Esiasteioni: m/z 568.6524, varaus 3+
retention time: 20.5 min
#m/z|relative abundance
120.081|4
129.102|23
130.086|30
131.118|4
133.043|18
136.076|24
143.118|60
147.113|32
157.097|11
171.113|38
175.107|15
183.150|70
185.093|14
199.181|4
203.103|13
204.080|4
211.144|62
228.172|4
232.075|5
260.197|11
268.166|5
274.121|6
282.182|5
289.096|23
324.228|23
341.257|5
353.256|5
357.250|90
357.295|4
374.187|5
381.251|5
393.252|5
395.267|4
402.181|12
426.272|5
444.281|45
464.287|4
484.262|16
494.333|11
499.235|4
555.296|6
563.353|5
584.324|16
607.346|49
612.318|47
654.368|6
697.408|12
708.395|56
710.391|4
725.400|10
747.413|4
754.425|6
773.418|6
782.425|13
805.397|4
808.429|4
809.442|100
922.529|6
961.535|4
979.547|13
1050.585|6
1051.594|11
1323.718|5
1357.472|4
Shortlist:
* VAPLLC[+57.0215]AGITTYSPLK, 0.99
Modifications: carbamidomethylation on C6
Formula: C78H130N18O22S
Monoisotopic mass: 1702.9328 Da
Intensity explained: 91%
Backbone bonds with an ion: 14 of 15
Precursor neutral mass: 1702.935 Da
Order not fixed by the main ion series: V1-A2
Identified fragments:
m/z 129.102: y1-H2O
m/z 130.086: y1-NH3
m/z 133.043: Imm-C(cam)
m/z 136.076: Imm-Y
m/z 143.118: a2
m/z 147.113: y1
m/z 157.097: int SP-CO
m/z 171.113: b2
m/z 175.107: int TT-CO
m/z 183.150: int PL-CO
m/z 185.093: int SP
m/z 203.103: int TT
m/z 204.080: int C[+57.0215]A-CO
m/z 211.144: int PL
m/z 232.075: int C[+57.0215]A
m/z 260.197: y2
m/z 268.166: b3
m/z 274.121: int LC[+57.0215]
m/z 282.182: int APL
m/z 289.096: int C[+57.0215]AG
m/z 324.228: int PLL
m/z 353.256: a4
m/z 357.250: y3
m/z 381.251: b4
m/z 395.267: int APLL
m/z 402.181: int LC[+57.0215]AG
m/z 426.272: y4-H2O
m/z 444.281: y4
m/z 484.262: int PLLC[+57.0215]
m/z 494.333: b5
m/z 555.296: int PLLC[+57.0215]A
m/z 607.346: y5
m/z 612.318: int PLLC[+57.0215]AG
m/z 654.368: b6
m/z 697.408: a7
m/z 708.395: y6
m/z 725.400: b7
m/z 754.425: a8
m/z 782.425: b8
m/z 809.442: y7
m/z 922.529: y8
m/z 961.535: y9-H2O
m/z 979.547: y9
m/z 1050.585: y10

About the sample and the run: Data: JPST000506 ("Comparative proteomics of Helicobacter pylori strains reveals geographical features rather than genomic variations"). The sample: organism: Helicobacter pylori. Digestion of the proteins employed trypsin.